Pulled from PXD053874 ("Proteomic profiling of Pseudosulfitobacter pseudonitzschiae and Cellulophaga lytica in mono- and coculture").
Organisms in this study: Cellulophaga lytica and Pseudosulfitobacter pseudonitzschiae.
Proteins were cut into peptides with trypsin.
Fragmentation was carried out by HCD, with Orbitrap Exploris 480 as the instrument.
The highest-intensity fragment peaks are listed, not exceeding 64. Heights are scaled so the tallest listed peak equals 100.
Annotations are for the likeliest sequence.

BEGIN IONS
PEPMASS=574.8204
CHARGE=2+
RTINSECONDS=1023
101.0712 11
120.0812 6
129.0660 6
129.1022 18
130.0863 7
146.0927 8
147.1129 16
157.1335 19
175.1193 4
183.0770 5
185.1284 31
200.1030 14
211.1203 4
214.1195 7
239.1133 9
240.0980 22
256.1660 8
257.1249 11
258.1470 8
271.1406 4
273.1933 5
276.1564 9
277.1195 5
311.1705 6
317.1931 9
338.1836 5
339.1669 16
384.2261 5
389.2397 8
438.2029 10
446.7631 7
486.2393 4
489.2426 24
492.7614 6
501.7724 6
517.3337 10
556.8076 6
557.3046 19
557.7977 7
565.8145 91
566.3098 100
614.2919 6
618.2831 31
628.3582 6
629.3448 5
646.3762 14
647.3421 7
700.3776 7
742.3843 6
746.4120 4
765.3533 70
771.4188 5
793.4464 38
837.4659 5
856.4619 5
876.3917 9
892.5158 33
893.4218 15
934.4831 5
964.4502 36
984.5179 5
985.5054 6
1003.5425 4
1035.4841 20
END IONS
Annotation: y1 = 147.1129, y2 = 276.1564, y3 = 389.2397, y4 = 517.3337, y5 = 646.3762, y6 = 793.4464, y7 = 892.5158, y7(2+) = 446.7631, b2 = 257.1249, b8(2+) = 501.7724, y1-H2O = 129.1022, y1-NH3 = 130.0863, y2-H2O = 258.1470, y5-NH3 = 629.3448, y8-NH3 = 1003.5425, b2-H2O = 239.1133, b2-NH3 = 240.0980, b3-H2O = 338.1836, b3-NH3 = 339.1669, b4-NH3 = 486.2393, b5-H2O = 614.2919, b6-H2O = 742.3843, b7-NH3 = 856.4619, b8-H2O = 984.5179, b8-NH3 = 985.5054, b8-H2O(2+) = 492.7614, a1 = 101.0712, p-H2O(2+) = 565.8145, p-NH3(2+) = 566.3098, internal FE = 277.1195, imm. F = 120.0812
Hits:
#1 QQVFEKLEK | very high, 99%
Theoretical neutral mass: 1147.6237 Da | Backbone bonds with an ion: 7 of 8 | Measured neutral mass: 1147.626 Da | Residues the ladder does not order: none
Probably co-isolated: IAAQFEGDAAR, charge 2, m/z 574.79; its peaks: y1 = 175.1193, b2 = 185.1284, b3 = 256.1660, y3 = 317.1931, b4 = 384.2261, y5 = 489.2426, y6 = 618.2831, y7 = 765.3533, y9 = 964.4502, y10 = 1035.4841